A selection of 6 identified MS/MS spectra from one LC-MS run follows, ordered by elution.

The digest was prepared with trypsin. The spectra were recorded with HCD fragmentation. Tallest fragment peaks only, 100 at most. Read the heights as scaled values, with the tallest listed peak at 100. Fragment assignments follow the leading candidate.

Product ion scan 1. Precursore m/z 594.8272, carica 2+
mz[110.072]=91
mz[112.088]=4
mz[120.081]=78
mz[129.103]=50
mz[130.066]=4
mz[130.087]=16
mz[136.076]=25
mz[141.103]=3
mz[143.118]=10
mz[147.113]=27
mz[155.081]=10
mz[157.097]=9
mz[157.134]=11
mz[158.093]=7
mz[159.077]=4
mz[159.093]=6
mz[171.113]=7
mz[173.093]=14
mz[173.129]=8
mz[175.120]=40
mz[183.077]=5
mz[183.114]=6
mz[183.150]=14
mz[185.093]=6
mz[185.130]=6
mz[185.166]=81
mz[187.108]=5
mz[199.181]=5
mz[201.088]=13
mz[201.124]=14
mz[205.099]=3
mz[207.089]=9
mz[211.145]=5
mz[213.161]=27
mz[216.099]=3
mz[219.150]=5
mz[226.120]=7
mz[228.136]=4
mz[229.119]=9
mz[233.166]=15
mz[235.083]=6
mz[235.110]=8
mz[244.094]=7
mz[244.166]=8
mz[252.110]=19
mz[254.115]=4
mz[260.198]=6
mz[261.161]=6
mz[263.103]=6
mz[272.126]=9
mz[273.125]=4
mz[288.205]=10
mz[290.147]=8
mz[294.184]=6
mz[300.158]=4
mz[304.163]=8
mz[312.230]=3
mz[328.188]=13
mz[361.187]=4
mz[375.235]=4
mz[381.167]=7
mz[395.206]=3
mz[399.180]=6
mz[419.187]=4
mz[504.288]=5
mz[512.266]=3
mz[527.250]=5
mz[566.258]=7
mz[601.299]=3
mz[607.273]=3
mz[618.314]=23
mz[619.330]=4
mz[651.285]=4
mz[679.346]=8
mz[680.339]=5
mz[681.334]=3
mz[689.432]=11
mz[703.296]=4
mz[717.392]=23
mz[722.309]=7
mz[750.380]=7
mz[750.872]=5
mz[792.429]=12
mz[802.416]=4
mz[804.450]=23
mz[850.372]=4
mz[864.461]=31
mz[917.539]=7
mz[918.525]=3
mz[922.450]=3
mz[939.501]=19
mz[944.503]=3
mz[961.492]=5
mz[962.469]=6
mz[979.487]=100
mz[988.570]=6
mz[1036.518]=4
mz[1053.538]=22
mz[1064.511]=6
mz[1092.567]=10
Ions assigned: 147.113 [y_1 +K], 260.198 [y_2 +L], 804.450 [y_8], 917.539 [y_9 +L], 988.570 [y_10 +A], 201.088 [b_2 +EA], 272.126 [b_3 +A], 129.103 [y_1-H2O], 130.087 [y_1-NH3], 183.077 [b_2-H2O], 254.115 [b_3-H2O], 173.093 [a_2]
Sequence: EAALDASASILK (strong, 90%)

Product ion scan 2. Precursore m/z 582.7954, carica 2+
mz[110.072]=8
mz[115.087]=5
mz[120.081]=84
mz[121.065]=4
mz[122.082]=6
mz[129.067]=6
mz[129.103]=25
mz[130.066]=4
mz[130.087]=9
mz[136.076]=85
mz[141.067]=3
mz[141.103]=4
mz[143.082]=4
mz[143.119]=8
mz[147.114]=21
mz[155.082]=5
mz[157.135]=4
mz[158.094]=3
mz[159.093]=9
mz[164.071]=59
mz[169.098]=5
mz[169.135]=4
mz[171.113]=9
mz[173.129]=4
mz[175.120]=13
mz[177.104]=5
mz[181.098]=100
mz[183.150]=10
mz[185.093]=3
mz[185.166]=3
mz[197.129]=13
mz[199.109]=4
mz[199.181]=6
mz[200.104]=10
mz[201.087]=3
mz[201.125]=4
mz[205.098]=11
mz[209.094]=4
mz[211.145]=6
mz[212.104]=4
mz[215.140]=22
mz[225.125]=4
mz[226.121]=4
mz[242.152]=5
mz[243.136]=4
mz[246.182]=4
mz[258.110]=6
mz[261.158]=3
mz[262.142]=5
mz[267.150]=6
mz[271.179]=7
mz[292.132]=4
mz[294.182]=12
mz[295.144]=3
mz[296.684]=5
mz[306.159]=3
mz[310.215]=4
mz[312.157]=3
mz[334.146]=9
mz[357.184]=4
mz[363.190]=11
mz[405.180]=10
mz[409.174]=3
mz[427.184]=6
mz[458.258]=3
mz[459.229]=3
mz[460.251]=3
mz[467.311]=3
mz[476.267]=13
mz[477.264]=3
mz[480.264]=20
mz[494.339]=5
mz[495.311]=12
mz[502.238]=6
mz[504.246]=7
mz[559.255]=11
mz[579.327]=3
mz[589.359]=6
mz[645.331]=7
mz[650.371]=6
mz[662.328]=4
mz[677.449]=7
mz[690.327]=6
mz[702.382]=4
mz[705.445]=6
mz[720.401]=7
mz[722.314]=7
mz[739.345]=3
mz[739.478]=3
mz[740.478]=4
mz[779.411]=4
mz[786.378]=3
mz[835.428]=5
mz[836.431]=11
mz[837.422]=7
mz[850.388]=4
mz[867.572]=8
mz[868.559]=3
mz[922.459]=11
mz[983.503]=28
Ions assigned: 147.114 [y_1 +K], 262.142 [y_2 +D], 363.190 [y_3 +T], 589.359 [y_5 +LL], 720.401 [y_6 +M], 835.428 [y_7 +D], 922.459 [y_8 +S], 243.136 [b_2 +EL], 129.103 [y_1-H2O], 130.087 [y_1-NH3], 225.125 [b_2-H2O], 312.157 [b_3-H2O], 427.184 [b_4-H2O], 215.140 [a_2]
Sequence: ELSDMLLTDK (strong, 90%)

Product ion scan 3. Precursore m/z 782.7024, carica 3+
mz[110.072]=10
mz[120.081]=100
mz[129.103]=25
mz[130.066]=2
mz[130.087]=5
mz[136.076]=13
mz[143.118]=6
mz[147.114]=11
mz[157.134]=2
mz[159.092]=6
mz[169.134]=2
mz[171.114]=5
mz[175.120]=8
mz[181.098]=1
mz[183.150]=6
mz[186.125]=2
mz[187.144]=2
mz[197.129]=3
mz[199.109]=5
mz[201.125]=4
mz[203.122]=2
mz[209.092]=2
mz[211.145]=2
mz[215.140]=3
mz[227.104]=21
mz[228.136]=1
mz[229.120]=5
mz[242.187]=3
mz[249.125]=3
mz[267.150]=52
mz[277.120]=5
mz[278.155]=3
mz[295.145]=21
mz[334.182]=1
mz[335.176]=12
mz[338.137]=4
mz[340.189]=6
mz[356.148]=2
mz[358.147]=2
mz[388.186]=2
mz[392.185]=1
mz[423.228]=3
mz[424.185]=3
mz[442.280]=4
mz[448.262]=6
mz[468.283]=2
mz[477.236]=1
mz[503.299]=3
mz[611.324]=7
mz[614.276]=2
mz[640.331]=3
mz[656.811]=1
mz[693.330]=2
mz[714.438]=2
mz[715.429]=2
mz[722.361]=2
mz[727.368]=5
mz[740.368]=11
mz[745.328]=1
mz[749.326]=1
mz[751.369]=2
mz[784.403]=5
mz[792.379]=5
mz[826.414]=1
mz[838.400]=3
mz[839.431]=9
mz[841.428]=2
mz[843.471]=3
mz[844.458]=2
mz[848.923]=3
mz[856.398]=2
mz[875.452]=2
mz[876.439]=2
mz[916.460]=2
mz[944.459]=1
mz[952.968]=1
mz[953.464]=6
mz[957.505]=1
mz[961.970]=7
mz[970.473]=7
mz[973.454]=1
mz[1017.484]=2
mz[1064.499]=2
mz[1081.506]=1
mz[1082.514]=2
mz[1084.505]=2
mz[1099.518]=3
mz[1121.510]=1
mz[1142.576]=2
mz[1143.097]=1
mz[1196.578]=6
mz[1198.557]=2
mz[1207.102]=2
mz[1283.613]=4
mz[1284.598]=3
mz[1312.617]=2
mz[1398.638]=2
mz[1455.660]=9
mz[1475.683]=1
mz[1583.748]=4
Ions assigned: 147.114 [y_1 +K], 278.155 [y_2 +M], 335.176 [y_3 +G], 448.262 [y_4 +I], 611.324 [y_5 +Y], 740.368 [y_6 +E], 839.431 [y_7 +V], 970.473 [y_8 +M], 1099.518 [y_9 +E], 1196.578 [y_10 +P], 1283.613 [y_11 +S], 1398.638 [y_12 +D], 1455.660 [y_13 +G], 1583.748 [y_14 +K], 792.379 [y_14^2], 848.923 [y_15^2 +I], 961.970 [y_17^2 +PE], 295.145 [b_2 +FF], 424.185 [b_3 +E], 129.103 [y_1-H2O], 130.087 [y_1-NH3], 722.361 [y_6-H2O], 953.464 [y_8-NH3], 477.236 [y_8-NH3^2], 1081.506 [y_9-H2O], 952.968 [y_17-H2O^2], 1017.484 [y_18-H2O^2], 267.150 [a_2], 143.118 [internal-IG-CO], 171.114 [internal-IG], 186.125 [internal-KG], 199.109 [internal-EP-CO], 201.125 [internal-VE-CO], 209.092 [internal-EP-H2O], 227.104 [internal-EP], 229.120 [internal-VE], 242.187 [internal-IK], 249.125 [internal-FE-CO], 277.120 [internal-FE], 338.137 [internal-EPE-H2O], 340.189 [internal-PEI], 356.148 [internal-EPE], 358.147 [internal-PEM], 388.186 [internal-KGDS], 392.185 [internal-VEY], 468.283 [internal-PEIK], 640.331 [internal-PEIKGD], 120.081 [imm(F)], 136.076 [imm(Y)], 1082.514 [y_9-H2O iso1]
Sequence: FFEPEIKGDSPEMVEYIGMK (very strong, 99%)

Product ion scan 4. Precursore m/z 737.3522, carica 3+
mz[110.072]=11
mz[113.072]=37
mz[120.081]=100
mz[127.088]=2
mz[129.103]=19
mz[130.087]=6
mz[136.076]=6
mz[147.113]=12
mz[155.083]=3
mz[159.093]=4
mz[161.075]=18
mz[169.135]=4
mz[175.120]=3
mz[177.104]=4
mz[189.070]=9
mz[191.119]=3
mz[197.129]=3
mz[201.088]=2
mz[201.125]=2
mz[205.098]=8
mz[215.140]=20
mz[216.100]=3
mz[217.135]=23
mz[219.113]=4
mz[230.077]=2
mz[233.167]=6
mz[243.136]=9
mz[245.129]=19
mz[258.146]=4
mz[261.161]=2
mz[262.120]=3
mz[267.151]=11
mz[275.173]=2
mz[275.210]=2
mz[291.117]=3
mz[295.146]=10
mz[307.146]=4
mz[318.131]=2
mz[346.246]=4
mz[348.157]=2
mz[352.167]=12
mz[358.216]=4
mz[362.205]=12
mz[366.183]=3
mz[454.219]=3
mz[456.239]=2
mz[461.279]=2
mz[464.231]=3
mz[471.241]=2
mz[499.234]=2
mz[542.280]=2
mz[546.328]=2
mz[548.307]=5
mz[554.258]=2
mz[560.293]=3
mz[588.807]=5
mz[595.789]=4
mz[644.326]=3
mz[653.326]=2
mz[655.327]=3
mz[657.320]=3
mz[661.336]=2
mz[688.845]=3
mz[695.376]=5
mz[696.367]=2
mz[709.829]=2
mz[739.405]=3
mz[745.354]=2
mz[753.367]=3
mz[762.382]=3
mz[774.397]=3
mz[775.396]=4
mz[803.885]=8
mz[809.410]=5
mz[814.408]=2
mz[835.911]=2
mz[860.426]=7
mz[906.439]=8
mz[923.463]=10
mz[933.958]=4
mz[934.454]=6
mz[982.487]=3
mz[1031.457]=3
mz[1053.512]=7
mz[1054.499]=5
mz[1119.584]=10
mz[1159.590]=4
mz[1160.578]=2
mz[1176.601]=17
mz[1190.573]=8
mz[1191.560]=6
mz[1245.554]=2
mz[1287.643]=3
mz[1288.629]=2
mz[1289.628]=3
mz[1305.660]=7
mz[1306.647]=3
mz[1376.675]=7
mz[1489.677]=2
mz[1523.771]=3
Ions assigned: 147.113 [y_1 +K], 275.210 [y_2 +K], 346.246 [y_3 +A], 461.279 [y_4 +D], 548.307 [y_5 +S], 695.376 [y_6 +F], 809.410 [y_7 +N], 923.463 [y_8 +N], 1119.584 [y_10 +PV], 560.293 [y_10^2], 1176.601 [y_11 +G], 588.807 [y_11^2], 1305.660 [y_12 +E], 653.326 [y_12^2], 1376.675 [y_13 +A], 688.845 [y_13^2], 1523.771 [y_14 +F], 762.382 [y_14^2], 835.911 [y_15^2 +F], 189.070 [b_2 +GM], 129.103 [y_1-H2O], 130.087 [y_1-NH3], 906.439 [y_8-NH3], 1159.590 [y_11-NH3], 1287.643 [y_12-H2O], 1288.629 [y_12-NH3], 644.326 [y_12-H2O^2], 753.367 [y_14-H2O^2], 318.131 [b_3-H2O], 161.075 [a_2], 127.088 [internal-GP-CO], 155.083 [internal-GP], 169.135 [internal-PV-CO], 177.104 [internal-FG-CO], 191.119 [internal-FA-CO], 197.129 [internal-PV], 201.088 [internal-AE], 205.098 [internal-FG], 219.113 [internal-FA], 262.120 [internal-NF], 267.151 [internal-FF-CO], 295.146 [internal-FF], 348.157 [internal-FAE], 352.167 [internal-FGF], 366.183 [internal-FFA], 499.234 [internal-FGFF], 120.081 [imm(F)]
Sequence: GMFGFFFAEGPVNNFSDAKK (very strong, 99%)
Probable second peptide in the scan: LEPFITDTVHFMNDAISQK, charge 3, m/z 736.03; its peaks: 243.136 [b_2], 275.173 [y_2], 362.205 [y_3], 546.328 [y_5], 775.396 [y_7], 1053.512 [y_9], 1190.573 [y_10], 1289.628 [y_11]

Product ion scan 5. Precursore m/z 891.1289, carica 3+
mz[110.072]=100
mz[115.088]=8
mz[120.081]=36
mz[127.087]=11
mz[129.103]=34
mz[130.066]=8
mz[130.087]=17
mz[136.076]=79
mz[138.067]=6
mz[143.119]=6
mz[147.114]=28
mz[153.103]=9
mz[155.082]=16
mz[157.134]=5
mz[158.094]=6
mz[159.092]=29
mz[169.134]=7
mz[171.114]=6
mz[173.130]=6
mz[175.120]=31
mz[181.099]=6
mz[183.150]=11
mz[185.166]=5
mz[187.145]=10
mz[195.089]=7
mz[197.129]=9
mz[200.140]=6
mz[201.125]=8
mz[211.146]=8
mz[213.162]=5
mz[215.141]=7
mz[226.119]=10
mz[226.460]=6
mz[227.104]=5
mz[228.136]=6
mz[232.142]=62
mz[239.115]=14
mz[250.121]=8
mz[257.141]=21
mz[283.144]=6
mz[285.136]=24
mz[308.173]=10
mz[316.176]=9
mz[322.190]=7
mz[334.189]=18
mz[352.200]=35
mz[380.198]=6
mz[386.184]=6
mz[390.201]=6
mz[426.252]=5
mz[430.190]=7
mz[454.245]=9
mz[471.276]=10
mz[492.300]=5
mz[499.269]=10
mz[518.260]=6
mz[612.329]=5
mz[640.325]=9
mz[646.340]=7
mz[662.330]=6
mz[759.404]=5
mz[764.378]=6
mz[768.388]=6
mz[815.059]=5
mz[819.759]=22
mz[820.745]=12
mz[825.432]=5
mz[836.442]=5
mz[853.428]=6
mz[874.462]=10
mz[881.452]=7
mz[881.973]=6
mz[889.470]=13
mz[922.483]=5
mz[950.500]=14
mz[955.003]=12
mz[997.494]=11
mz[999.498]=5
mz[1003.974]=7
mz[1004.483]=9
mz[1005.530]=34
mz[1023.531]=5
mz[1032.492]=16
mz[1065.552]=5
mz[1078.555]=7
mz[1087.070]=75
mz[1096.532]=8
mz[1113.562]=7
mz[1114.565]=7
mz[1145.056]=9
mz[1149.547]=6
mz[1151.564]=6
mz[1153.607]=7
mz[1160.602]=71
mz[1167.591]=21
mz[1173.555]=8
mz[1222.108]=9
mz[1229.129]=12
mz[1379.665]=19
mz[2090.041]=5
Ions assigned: 175.120 [y_1 +R], 232.142 [y_2 +G], 646.340 [y_5 +WID], 759.404 [y_6 +I], 1096.532 [y_9 +SYS], 1167.591 [y_10 +A], 1379.665 [y_12 +PD], 768.388 [y_13^2 +R], 955.003 [y_16^2 +FIL], 1005.530 [y_17^2 +T], 1087.070 [y_18^2 +Y], 1160.602 [y_19^2 +F], 1229.129 [y_20^2 +H], 819.759 [y_20^3], 215.141 [b_2 +LT], 352.200 [b_3 +H], 499.269 [b_4 +F], 662.330 [b_5 +Y], 1023.531 [b_8 +TFI], 158.094 [y_1-NH3], 1078.555 [y_18-NH3^2], 197.129 [b_2-H2O], 334.189 [b_3-H2O], 187.145 [a_2], 471.276 [a_4], 173.130 [internal-SI-CO], 201.125 [internal-SI], 239.115 [internal-TH], 257.141 [internal-HF-CO], 285.136 [internal-HF], 386.184 [internal-THF], 110.072 [imm(H)], 120.081 [imm(F)], 136.076 [imm(Y)], 159.092 [imm(W)]
Sequence: LTHFYTFILRPDASYSIWIDGR (very strong, 98%)

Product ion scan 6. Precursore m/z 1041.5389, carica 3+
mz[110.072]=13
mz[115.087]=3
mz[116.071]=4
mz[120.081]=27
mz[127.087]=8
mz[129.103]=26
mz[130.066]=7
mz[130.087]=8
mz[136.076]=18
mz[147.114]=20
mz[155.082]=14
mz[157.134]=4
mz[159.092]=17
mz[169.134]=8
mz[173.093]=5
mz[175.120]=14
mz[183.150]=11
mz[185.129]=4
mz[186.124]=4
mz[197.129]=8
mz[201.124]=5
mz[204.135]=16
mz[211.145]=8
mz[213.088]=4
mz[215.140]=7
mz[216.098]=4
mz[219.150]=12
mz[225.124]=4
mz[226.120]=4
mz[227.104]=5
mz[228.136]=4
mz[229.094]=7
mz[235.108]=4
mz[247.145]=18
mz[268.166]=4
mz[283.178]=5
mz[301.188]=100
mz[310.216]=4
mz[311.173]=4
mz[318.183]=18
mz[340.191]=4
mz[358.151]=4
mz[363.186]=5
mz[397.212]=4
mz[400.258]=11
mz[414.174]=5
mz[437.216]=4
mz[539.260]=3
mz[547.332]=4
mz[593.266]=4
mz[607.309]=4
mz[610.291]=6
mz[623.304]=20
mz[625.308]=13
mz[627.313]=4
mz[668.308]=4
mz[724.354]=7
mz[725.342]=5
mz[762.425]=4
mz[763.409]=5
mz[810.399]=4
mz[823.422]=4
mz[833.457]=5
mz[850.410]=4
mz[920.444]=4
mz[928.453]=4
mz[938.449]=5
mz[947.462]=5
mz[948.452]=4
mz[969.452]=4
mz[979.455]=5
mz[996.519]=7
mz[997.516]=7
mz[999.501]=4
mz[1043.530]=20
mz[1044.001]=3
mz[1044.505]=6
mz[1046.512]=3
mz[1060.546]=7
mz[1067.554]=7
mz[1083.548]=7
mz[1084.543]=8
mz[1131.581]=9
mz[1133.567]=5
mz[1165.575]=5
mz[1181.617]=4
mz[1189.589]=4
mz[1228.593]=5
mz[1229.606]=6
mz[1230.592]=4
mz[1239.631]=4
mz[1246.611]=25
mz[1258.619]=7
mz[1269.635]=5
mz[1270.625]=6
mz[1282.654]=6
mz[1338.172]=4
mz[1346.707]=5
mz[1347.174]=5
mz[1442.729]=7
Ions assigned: 147.114 [y_1 +K], 363.186 [y_3 +TD], 623.304 [y_5 +PY], 724.354 [y_6 +T], 823.422 [y_7 +V], 938.449 [y_8 +D], 1165.575 [y_10 +NL], 1181.617 [y_21^2], 1282.654 [y_23^2 +SD], 247.145 [b_2 +VF], 318.183 [b_3 +A], 129.103 [y_1-H2O], 130.087 [y_1-NH3], 173.093 [y_3-H2O^2], 920.444 [y_8-H2O], 1338.172 [y_24-NH3^2], 219.150 [a_2], 120.081 [imm(F)], 136.076 [imm(Y)]
Sequence: VFALQSDSGTVNRVEQLLNLDVTPYTDK (strong, 90%)
Probable second peptide in the scan: GPLENLADHLADPVNNNAWSYATNFVPGK, charge 3, m/z 1042.18; its peaks: 155.082 [b_2], 204.135 [y_2], 268.166 [b_3], 301.188 [y_3], 397.212 [b_4], 400.258 [y_4], 810.399 [b_8], 833.457 [y_8], 947.462 [b_9], 996.519 [y_9], 1060.546 [b_10], 1083.548 [y_10], 1131.581 [b_11], 1246.611 [b_12], 1269.635 [y_11], 1442.729 [b_14]